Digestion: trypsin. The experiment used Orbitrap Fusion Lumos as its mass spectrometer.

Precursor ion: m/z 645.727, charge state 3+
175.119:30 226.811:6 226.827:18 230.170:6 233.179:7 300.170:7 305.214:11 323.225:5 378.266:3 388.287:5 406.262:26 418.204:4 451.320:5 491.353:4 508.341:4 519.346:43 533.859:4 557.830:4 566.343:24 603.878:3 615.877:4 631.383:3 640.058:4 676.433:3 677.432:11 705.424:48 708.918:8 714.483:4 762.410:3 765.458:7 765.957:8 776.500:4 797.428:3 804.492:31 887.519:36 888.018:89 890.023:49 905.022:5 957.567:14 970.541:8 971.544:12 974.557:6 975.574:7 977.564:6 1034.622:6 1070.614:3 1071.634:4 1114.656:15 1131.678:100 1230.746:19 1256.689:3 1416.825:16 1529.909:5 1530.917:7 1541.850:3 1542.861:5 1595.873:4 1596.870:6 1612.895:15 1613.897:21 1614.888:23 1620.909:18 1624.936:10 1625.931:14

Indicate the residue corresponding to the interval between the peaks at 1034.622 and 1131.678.
Between the peaks lies a gap of 97.056, matching proline (P), for which the residue mass is 97.053.

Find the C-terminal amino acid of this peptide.
The residue is arginine (R).

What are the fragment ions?
175.119 y1, 418.204 y3, 1034.622 y6, 1131.678 y7, 566.343 y7++, 1230.746 y8, 615.877 y8++, 1416.825 y9, 708.918 y9++, 1529.909 y10, 765.458 y10++, 406.262 b1, 519.346 b2, 705.424 b3, 804.492 b4, 1114.656 y7-NH3, 557.830 y7-NH3++, 378.266 a1, 491.353 a2, 677.432 a3, 776.500 a4, 300.170 int LW, 714.483 int PALK(tmtpro), 957.567 int PALK(tmtpro)QD, 305.214 intact tag, 765.957 y10++ 13C, 1530.917 y10 13C

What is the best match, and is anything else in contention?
{"(tmtpro)-TLWVPALK(tmtpro)QDR": "99%"}

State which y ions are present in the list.
y1, y3, y6, y7, y8, y9 and y10.